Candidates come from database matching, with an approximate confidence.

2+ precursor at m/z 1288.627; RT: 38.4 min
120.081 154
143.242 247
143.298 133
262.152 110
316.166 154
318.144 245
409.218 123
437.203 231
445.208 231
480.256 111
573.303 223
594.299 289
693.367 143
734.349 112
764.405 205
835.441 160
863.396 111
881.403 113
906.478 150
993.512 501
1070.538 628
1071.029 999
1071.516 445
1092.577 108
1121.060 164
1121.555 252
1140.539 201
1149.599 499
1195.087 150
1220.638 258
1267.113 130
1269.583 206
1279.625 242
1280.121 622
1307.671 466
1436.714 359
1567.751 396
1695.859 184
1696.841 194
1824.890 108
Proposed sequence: STFTPFAEKMESAGVSAAAVNAFSR (0.99)
Modified residues: none | Chemical formula: C113H174N30O37S | Calculated mass: 2575.2377 Da | Share of listed intensity explained: 72% | Observed mass: 2575.239 Da | Residues the ladder does not order: S1-F3, P5-A7, S24-R25
Peak identities: 262.152 -> y(2) +SR, 409.218 -> y(3) +F, 480.256 -> y(4) +A, 594.299 -> y(5) +N, 693.367 -> y(6) +V, 764.405 -> y(7) +A, 835.441 -> y(8) +A, 906.478 -> y(9) +A, 993.512 -> y(10) +S, 1092.577 -> y(11) +V, 1149.599 -> y(12) +G, 1220.638 -> y(13) +A, 1307.671 -> y(14) +S, 1436.714 -> y(15) +E, 1567.751 -> y(16) +M, 1695.859 -> y(17) +K, 1824.890 -> y(18) +E, 1121.060 -> y(22)^2, 437.203 -> b(4), 881.403 -> b(8), 1140.539 -> b(10) +KM, 1269.583 -> b(11) +E, 318.144 -> b(3)-18, 734.349 -> b(7)-18, 863.396 -> b(8)-18, 1279.625 -> parent-18^2, 1280.121 -> parent-17^2, 316.166 -> internal PFA, 445.208 -> internal PFAE, 573.303 -> internal PFAEK, 120.081 -> F immonium, 1121.555 -> y(22)^2 iso1

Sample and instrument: The sample analysed here came from Akkermansia muciniphila ATCC BAA-835. Sample conditions: strain: MucT (ATCC BAA-835); material: cells; medium: basal medium; treatment: vehicle control; time: 21 h. Proteins were proteolysed with trypsin. Which instrument and fragmentation? Orbitrap Exploris 480 and HCD.